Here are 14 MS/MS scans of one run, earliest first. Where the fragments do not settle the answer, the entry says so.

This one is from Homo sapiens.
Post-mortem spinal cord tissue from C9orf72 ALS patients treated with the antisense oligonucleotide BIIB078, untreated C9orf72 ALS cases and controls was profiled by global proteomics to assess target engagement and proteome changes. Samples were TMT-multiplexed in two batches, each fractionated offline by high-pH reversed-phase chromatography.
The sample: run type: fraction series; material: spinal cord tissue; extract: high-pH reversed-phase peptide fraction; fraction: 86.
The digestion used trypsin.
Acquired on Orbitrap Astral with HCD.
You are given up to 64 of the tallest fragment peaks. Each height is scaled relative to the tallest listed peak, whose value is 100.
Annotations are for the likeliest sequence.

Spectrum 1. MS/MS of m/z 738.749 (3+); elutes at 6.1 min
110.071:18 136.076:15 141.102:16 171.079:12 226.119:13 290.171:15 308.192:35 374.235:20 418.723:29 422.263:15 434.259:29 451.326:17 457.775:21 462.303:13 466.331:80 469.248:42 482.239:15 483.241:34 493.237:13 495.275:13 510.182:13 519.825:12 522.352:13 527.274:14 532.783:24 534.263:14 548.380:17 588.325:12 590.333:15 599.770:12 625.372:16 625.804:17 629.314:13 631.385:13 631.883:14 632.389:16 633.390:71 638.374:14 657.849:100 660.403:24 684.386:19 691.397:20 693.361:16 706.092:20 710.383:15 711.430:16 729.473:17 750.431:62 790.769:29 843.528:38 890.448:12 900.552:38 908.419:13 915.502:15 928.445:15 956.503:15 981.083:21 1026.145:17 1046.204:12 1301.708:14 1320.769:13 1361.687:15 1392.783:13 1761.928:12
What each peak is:
451.326: y1
657.849: y11(2+)
633.390: b4
843.528: b6
900.552: b7
1392.783: b13
548.380: a3
226.119: internal-GPA
Plausible peptides:
1. [TMTpro]-GLTGPIGPP[Oxidation]GPAGANGEK[TMTpro] (doubtful)

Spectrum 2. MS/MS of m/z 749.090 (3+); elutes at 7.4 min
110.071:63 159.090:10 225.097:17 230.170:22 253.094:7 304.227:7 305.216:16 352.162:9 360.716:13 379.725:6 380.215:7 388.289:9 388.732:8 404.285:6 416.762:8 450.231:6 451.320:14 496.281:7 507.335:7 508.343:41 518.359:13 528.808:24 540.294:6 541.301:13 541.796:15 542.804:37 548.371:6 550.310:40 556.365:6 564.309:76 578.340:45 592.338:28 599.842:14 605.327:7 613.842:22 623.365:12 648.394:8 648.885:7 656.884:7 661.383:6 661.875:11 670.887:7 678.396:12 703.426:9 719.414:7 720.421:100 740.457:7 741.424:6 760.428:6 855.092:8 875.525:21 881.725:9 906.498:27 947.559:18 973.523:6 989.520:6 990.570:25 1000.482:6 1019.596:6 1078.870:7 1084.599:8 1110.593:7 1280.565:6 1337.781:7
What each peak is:
451.320: y1
508.343: y2
623.365: y3
720.421: y4
360.716: y4(2+)
906.498: y5
1019.596: y6
404.285: b1
648.394: b3
388.732: b4(2+)
875.525: b5
990.570: b6
564.309: b7(2+)
613.842: b8(2+)
379.725: b4-H2O(2+)
380.215: b4-NH3(2+)
973.523: b6-NH3
1110.593: b7-NH3
605.327: b8-NH3(2+)
661.383: b9-H2O(2+)
661.875: b9-NH3(2+)
225.097: internal-DH-CO
253.094: internal-DH
352.162: internal-VDH
110.071: Imm-H
159.090: Imm-W
305.216: tag ion
Plausible peptides:
1. [TMTpro]-VR[Deamidated]SQVDHVIWPDGK[TMTpro] (tentative)
2. [TMTpro]-VRSQ[Deamidated]VDHVIWPDGK[TMTpro] (doubtful)
Positional isomers that this scan does not fully resolve.

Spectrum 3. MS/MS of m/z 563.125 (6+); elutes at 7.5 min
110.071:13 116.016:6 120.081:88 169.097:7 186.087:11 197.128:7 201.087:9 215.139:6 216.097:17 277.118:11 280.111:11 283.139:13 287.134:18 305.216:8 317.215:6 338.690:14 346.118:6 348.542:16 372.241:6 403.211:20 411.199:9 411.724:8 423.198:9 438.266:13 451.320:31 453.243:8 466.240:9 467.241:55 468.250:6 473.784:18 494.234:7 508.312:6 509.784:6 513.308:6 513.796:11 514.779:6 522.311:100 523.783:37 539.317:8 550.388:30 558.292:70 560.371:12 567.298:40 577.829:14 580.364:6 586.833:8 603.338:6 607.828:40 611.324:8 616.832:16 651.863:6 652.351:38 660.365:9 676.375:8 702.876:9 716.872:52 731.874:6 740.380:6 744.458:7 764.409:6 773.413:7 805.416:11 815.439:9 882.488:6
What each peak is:
451.320: y1
550.388: y2
539.317: b2
676.375: b3
338.690: b3(2+)
805.416: b4
403.211: b4(2+)
467.241: b5(2+)
523.783: b6(2+)
514.779: b6-H2O(2+)
283.139: internal-PAN
287.134: internal-TNA
346.118: internal-NAC[Carbamidomethyl]
411.199: internal-PANQ
110.071: Imm-H
120.081: Imm-F
305.216: tag ion
Plausible peptides:
1. [TMTpro]-AYHEQLTVAEITNAC[Carbamidomethyl]FEPANQMVK[TMTpro] as its M+1 isotope (tentative)
2. [TMTpro]-AYHEQLTVAEITNAC[Carbamidomethyl]FEPAN[Deamidated]QMVK[TMTpro] (doubtful)
3. [TMTpro]-AYHEQLTVAEITN[Deamidated]AC[Carbamidomethyl]FEPANQMVK[TMTpro] (doubtful)
The 1 Da shift has two readings: isotope or deamidation.

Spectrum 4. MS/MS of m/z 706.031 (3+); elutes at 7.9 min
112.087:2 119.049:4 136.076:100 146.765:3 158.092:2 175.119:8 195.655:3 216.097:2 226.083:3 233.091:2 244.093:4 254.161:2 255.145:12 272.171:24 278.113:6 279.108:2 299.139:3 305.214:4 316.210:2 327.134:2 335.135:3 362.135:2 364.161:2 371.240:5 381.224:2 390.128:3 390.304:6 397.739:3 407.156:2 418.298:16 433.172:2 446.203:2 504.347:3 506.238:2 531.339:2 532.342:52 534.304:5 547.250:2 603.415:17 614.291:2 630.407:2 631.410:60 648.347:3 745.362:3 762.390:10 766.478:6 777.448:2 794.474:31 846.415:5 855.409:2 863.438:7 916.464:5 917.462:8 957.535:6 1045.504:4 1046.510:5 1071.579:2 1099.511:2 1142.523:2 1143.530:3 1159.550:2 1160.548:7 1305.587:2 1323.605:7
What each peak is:
175.119: y1
272.171: y2
371.240: y3
534.304: y4
648.347: y5
762.390: y7
863.438: y8
1045.504: y10
1159.550: y11
418.298: b1
532.342: b2
631.410: b3
794.474: b4
957.535: b5
1071.579: b6
158.092: y1-NH3
254.161: y2-H2O
255.145: y2-NH3
745.362: y7-NH3
846.415: y8-NH3
916.464: y9-H2O
1142.523: y11-NH3
1305.587: y12-NH3
777.448: b4-NH3
390.304: a1
504.347: a2
603.415: a3
766.478: a4
216.097: internal-TGG
226.083: internal-NE[Dehydrated]
278.113: internal-YN
299.139: internal-YY-CO
327.134: internal-YY
335.135: internal-GNY
112.087: Imm-R-NH3
136.076: Imm-Y
305.214: tag ion
1143.530: y11-NH3 isotope
Plausible peptides:
1. [TMTpro]-INVYYNE[Dehydrated]ATGGNYVPR (leaning)

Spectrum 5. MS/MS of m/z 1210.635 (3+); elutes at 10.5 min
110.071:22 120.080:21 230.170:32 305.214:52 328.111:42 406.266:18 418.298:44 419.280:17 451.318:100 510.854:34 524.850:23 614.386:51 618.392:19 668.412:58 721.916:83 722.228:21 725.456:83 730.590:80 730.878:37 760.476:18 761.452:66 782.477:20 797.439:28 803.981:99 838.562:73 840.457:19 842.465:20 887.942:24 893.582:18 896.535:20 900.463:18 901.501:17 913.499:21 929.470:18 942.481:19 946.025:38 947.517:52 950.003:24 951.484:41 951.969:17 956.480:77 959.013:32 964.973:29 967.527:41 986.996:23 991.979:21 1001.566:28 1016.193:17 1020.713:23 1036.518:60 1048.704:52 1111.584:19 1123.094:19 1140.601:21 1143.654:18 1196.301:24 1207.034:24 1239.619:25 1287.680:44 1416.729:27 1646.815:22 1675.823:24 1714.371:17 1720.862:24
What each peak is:
451.318: y1
614.386: y2
761.452: y3
947.517: y5
1239.619: y7
406.266: b1
838.562: b2
1048.704: b4
524.850: b4(2+)
668.412: b6(2+)
803.981: b8(2+)
967.527: b11(2+)
901.501: b10-NH3(2+)
959.013: b11-NH3(2+)
1123.094: b14-NH3(2+)
328.111: internal-PDD
120.080: Imm-F
305.214: tag ion
Plausible peptides:
1. [TMTpro]-TK[TMTpro]PIWTR[Deamidated]NPDDITNEEYGEFYK[TMTpro] (leaning)
2. [TMTpro]-TK[TMTpro]PIWTRN[Deamidated]PDDITNEEYGEFYK[TMTpro] (doubtful)
Positional isomers that this scan does not fully resolve.
From protein: Heat shock protein HSP 90-alpha (HSP90AA1, P07900)

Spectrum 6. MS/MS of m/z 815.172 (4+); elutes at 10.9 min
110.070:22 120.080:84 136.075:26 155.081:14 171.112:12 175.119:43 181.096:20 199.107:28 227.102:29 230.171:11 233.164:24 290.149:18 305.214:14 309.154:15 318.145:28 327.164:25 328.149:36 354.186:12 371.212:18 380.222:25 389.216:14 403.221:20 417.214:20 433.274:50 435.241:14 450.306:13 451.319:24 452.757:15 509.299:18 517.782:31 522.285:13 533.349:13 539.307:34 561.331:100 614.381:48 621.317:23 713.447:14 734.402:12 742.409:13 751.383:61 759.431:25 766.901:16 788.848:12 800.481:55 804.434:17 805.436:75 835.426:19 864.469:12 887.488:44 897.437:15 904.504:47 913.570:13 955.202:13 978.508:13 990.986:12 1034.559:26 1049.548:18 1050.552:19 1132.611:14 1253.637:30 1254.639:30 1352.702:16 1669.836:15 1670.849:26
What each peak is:
175.119: y1
539.307: y4
751.383: y6
864.469: y7
978.508: y8
1049.548: y9
1253.637: y11
1352.702: y12
1669.836: y15
835.426: y15(2+)
433.274: b1
561.331: b2
759.431: b4
887.488: b5
1034.559: b6
742.409: b4-NH3
155.081: internal-PG
171.112: internal-PT-CO
181.096: internal-PT-H2O
199.107: internal-PT
227.102: internal-PE
309.154: internal-QPT-H2O
318.145: internal-PGY
327.164: internal-QPT
328.149: internal-PET
389.216: internal-QFI
417.214: internal-PGYV
110.070: Imm-H
120.080: Imm-F
136.075: Imm-Y
305.214: tag ion
1050.552: y9 isotope
1254.639: y11 isotope
1670.849: y15 isotope
Plausible peptides:
1. [TMTpro]-QQPTQFINPETPGYVGFANLPN[Deamidated]QVHR (confident)
Chemical formula: C141[13C]7H222N38[15N]2O43
Monoisotopic mass: 3256.6590 Da
Matched intensity: 60%
Bonds covered: 14 of 25
From protein: Septin-2 (SEPTIN2, Q15019)
Order taken from the database: P3-T4, I7-T11, P12-Y14, G16-F17, P21-N22, Q23-H25

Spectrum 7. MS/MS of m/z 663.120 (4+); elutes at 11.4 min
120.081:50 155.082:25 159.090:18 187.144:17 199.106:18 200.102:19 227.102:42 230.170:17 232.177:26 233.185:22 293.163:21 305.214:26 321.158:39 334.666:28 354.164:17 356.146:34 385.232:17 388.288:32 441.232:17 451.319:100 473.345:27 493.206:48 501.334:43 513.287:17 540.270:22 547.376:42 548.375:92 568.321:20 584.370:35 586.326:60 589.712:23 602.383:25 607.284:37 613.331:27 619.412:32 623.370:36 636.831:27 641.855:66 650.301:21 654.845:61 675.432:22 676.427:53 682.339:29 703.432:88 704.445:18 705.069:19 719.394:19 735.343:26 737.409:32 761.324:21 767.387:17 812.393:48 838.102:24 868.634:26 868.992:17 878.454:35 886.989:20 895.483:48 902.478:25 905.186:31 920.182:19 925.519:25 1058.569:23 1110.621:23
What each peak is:
451.319: y1
623.370: y3
737.409: y4
895.483: y6
501.334: b2
602.383: b3
703.432: b4
1058.569: b7
719.394: y4-H2O
878.454: y6-NH3
584.370: b3-H2O
473.345: a2
675.432: a4
356.146: internal-PEE
540.270: internal-PEEIA
305.214: tag ion
Plausible peptides:
1. [TMTpro]-PVTTPEEIAQVATISANGDK[TMTpro] (fairly confident)
Chemical formula: C103[13C]14H195N25[15N]4O39
Monoisotopic mass: 2648.4518 Da
Matched intensity: 30%
Bonds covered: 8 of 19
From protein: 60 kDa heat shock protein, mitochondrial (HSPD1, P10809)
Order taken from the database: P1-V2, P5-E7, I8-I14, S15-A16, G18-D19

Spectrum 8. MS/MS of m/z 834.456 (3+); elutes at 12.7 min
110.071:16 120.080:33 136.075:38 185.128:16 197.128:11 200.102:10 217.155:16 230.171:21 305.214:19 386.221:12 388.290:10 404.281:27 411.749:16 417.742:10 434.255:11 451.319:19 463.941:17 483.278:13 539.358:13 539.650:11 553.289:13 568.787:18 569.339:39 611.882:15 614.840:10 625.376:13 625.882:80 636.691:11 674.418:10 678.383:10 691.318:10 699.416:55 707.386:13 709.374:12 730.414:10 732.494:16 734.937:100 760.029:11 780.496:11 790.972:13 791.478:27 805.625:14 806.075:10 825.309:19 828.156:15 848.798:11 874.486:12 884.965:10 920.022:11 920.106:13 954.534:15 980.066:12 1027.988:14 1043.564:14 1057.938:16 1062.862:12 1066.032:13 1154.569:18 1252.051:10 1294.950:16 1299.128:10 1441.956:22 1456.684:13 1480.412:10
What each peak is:
217.155: y2
404.281: b1
569.339: b5(2+)
625.882: b6(2+)
699.416: b7(2+)
734.937: b8(2+)
791.478: b9(2+)
920.022: b11(2+)
1043.564: b13(2+)
954.534: b12-H2O(2+)
120.080: Imm-F
305.214: tag ion
Plausible peptides:
1. [TMTpro]-VGK[TMTpro]DELFALEQSC[Carbamidomethyl]AQVV (confident)
Chemical formula: C98[13C]14H183N23[15N]4O34S
Monoisotopic mass: 2500.3493 Da
Matched intensity: 38%
Bonds covered: 9 of 16
From protein: Fascin (FSCN1, Q16658)
Order taken from the database: G2-E5, E10-Q11, S12-C13, A14-Q15

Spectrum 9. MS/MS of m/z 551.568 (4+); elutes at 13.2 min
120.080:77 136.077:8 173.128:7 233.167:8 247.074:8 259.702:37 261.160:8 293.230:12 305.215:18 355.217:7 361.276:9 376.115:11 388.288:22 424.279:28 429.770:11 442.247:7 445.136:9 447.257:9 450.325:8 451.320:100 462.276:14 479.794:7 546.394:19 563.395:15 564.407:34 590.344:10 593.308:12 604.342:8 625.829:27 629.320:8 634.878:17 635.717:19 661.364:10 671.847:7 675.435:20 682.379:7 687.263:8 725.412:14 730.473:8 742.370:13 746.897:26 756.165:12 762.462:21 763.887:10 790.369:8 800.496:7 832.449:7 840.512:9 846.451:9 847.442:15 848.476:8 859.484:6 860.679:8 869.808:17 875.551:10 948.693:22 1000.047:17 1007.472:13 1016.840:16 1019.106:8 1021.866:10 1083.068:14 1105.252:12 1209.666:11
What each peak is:
451.320: y1
564.407: y2
840.512: y4
546.394: b2
675.435: b3
762.462: b4
875.551: b5
625.829: b8(2+)
682.379: b9(2+)
746.897: b10(2+)
429.770: b5-NH3(2+)
376.115: internal-MDE
120.080: Imm-F
305.215: tag ion
Plausible peptides:
1. K[TMTpro]IESLMDEIEFLK[TMTpro] (fairly confident)
Chemical formula: C88[13C]14H169N17[15N]4O29S
Monoisotopic mass: 2202.2467 Da
Matched intensity: 40%
Bonds covered: 9 of 12
From protein: Peripherin (PRPH, P41219)
Order taken from the database: K1-I2, M6-E8

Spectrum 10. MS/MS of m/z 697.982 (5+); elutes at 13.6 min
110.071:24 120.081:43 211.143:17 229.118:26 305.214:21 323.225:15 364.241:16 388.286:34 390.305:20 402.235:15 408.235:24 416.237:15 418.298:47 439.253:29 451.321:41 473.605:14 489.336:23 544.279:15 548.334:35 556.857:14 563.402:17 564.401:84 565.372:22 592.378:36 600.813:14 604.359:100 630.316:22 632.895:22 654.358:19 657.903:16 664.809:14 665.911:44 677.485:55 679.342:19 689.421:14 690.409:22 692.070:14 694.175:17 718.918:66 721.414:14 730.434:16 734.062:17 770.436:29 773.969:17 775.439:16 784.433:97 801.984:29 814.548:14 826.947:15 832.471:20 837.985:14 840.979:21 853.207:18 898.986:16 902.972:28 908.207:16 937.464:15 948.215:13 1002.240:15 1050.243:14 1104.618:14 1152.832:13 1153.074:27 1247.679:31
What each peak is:
451.321: y1
564.401: y2
677.485: y3
814.548: y4
556.857: y7(2+)
592.378: y8(2+)
665.911: y9(2+)
730.434: y10(2+)
902.972: y13(2+)
418.298: b1
489.336: b2
604.359: b3
832.471: b5
632.895: b6(2+)
690.409: b7(2+)
718.918: b8(2+)
784.433: b9(2+)
840.979: b10(2+)
775.439: b9-H2O(2+)
390.305: a1
694.175: precursor-H2O(5+)
229.118: internal-DI
548.334: internal-DK[TMTpro]
110.071: Imm-H
120.081: Imm-F
305.214: tag ion
Plausible peptides:
1. [TMTpro]-LADIDK[TMTpro]DGMLDDDEFALANHLIK[TMTpro] as its M+1 isotope (confident)
Chemical formula: C136[13C]21H253N31[15N]6O48S
Monoisotopic mass: 3483.8741 Da
Matched intensity: 58%
Bonds covered: 17 of 22
From protein: EH domain-containing protein 3 (EHD3, Q9NZN3)
Order taken from the database: I4-D5, L17-N19

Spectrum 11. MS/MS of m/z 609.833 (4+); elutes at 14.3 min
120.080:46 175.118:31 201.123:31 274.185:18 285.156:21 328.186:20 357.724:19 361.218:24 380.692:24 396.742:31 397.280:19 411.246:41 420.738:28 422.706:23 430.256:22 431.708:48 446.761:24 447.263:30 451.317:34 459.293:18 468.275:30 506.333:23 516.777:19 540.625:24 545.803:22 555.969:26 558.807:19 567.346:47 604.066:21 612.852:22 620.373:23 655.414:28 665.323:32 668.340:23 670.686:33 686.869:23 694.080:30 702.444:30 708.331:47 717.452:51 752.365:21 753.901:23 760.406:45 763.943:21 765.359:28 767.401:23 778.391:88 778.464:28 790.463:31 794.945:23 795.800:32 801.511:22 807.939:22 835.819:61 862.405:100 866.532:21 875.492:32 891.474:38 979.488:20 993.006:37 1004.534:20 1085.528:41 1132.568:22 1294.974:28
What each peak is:
175.118: y1
274.185: y2
361.218: y3
708.331: y6
765.359: y7
862.405: y8
431.708: y8(2+)
468.275: b1
567.346: b2
411.246: b4(2+)
446.761: b5(2+)
422.706: y8-H2O(2+)
875.492: b5-NH3
328.186: internal-LVD
397.280: internal-AILV
Plausible peptides:
1. [TMTpro]-YVPR[Deamidated]AILVDLEPGTMDSVR (fairly confident)
Chemical formula: C102[13C]7H179N25[15N]2O33S
Monoisotopic mass: 2435.3055 Da
Matched intensity: 27%
Bonds covered: 10 of 18
Order taken from the database: P3-R4, I6-E11, T14-D16

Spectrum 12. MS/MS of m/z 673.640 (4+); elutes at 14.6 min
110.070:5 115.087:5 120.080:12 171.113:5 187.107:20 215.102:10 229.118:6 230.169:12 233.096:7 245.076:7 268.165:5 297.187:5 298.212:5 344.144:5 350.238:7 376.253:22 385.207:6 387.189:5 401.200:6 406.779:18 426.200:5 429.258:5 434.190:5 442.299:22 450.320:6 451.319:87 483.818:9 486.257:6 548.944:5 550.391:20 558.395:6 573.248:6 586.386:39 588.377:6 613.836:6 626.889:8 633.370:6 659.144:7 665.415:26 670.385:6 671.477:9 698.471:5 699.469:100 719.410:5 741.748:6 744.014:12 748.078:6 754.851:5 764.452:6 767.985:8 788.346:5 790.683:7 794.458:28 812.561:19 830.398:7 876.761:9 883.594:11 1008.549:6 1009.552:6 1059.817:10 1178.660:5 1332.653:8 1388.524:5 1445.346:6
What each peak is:
451.319: y1
550.391: y2
665.415: y3
794.458: y4
1008.549: y6
1178.660: y8
376.253: b1
586.386: b3
699.469: b4
812.561: b5
883.594: b6
558.395: a3
671.477: a4
171.113: internal-VA
187.107: internal-DV-CO
215.102: internal-DV
229.118: internal-LD
245.076: internal-ED
298.212: internal-LIA
344.144: internal-DVE
385.207: internal-GLDV
387.189: internal-ATDV
401.200: internal-IATD
1009.552: y6 isotope
Plausible peptides:
1. [TMTpro]-APILIATDVASRGLDVEDVK[TMTpro] as its M+1 isotope (fairly confident)
Chemical formula: C107[13C]14H206N26[15N]4O37
Monoisotopic mass: 2689.5511 Da
Matched intensity: 61%
Bonds covered: 11 of 19
Order taken from the database: P2-I3, T7-R12, G13-L14, D15-V16

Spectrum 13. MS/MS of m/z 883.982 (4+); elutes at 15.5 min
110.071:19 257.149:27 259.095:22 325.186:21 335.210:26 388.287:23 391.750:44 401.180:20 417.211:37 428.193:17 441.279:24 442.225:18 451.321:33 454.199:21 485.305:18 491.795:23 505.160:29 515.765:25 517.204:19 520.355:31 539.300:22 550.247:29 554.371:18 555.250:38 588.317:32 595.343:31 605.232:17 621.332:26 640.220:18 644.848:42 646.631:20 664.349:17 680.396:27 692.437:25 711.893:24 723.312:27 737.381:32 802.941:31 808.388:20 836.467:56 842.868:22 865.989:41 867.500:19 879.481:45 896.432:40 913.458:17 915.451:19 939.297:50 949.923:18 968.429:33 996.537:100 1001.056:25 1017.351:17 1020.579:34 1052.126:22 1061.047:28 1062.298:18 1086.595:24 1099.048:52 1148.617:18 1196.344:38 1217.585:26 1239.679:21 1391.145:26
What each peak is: no assignments
Plausible peptides: none found

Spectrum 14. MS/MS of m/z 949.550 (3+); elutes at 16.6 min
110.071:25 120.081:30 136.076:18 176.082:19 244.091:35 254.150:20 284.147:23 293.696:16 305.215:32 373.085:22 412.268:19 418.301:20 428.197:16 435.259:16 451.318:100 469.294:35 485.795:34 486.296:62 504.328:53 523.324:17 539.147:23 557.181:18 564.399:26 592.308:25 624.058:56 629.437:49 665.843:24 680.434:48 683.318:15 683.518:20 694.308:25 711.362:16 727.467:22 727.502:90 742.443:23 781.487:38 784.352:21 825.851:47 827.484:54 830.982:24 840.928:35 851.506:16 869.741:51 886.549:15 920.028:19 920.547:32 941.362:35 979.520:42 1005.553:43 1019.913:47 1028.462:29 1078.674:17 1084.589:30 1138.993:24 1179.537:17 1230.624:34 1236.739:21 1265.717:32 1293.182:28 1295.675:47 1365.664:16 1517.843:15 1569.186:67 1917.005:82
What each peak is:
451.318: y1
564.399: y2
418.301: b1
727.502: b4
1084.589: b17(2+)
305.215: tag ion
Plausible peptides:
1. [TMTpro]-LPIVN[Deamidated]EDDELVAIIARTDLK[TMTpro] (doubtful)